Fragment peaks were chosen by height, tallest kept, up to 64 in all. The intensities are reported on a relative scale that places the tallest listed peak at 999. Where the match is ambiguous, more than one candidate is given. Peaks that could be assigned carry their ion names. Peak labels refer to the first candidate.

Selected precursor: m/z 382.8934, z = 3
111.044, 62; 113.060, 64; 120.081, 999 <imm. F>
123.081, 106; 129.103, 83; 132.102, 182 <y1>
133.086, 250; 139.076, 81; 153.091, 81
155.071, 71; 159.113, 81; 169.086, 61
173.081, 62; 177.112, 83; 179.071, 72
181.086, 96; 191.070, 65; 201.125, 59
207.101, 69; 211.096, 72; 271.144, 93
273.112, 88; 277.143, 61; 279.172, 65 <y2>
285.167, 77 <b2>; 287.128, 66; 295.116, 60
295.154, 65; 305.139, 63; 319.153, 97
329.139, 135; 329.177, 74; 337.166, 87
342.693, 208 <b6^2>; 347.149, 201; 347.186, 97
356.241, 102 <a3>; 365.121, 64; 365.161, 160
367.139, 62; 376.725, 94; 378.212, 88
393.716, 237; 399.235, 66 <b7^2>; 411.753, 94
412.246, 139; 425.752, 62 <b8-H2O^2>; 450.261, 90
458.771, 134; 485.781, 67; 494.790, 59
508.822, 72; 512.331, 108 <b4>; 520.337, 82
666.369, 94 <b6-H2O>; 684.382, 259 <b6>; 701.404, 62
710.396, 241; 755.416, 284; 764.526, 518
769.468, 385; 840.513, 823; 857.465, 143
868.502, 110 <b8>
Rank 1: RQVKGDLAFL, probability 0.99
Mods: none
Chemical formula: C52H87N15O14
Theoretical neutral mass: 1145.6557 Da
Explained intensity: 26%
Cleavages seen: 6 of 9
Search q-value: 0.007
Taxon: Homo sapiens
Order not shown by the fragments: R1-Q2, V3-K4, G5-D6

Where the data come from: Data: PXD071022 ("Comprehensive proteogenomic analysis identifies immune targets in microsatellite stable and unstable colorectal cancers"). This one is from Homo sapiens. Sample details: material: primary tumor tissue (colon); clinical group: gastrointestinal stromal tumor; extract: HLA class I peptides (W6/32 immunoprecipitation). Prep note: protease digestion skipped. The instrument in this experiment was Orbitrap Ascend.